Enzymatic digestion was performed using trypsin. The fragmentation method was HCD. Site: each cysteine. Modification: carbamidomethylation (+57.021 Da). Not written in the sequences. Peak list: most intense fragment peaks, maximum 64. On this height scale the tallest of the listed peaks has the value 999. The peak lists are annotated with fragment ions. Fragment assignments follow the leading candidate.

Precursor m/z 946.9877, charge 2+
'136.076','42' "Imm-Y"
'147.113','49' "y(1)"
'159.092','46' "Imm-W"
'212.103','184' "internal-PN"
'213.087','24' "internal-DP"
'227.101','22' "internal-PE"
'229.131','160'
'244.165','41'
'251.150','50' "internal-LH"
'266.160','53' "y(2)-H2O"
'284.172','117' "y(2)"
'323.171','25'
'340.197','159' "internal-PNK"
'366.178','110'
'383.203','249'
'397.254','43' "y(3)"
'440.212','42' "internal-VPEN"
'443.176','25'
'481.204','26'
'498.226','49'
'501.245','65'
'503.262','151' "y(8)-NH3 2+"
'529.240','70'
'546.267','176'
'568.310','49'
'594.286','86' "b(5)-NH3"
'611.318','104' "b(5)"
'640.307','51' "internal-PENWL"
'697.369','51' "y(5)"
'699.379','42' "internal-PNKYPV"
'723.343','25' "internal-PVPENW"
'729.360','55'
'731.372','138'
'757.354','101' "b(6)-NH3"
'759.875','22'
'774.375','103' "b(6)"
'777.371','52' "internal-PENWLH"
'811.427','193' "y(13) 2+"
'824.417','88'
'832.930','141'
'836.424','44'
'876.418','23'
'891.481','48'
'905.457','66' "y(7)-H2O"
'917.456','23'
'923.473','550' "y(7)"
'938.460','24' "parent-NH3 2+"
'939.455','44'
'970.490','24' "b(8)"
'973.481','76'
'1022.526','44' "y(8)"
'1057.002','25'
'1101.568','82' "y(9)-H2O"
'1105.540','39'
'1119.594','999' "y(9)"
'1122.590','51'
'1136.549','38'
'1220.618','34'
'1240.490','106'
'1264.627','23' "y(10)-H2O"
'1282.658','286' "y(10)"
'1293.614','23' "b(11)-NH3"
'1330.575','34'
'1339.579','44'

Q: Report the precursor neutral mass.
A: Subtract 1.00728 from the m/z and multiply the result by 2: 1891.961 Da.

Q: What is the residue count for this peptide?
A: It contains 15 residues.

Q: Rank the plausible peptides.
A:
1) (carb)-LDPNKYPVPENWLHK (0.99)

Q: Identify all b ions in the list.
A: b5, b6 and b8.

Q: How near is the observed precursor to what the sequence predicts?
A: Error in ppm: +1.5 (calculated m/z 946.9863).

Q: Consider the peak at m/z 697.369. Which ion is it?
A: The ion observed at m/z 697.369 is y(5). It represents the last 5 residues (NWLHK), charge 1+.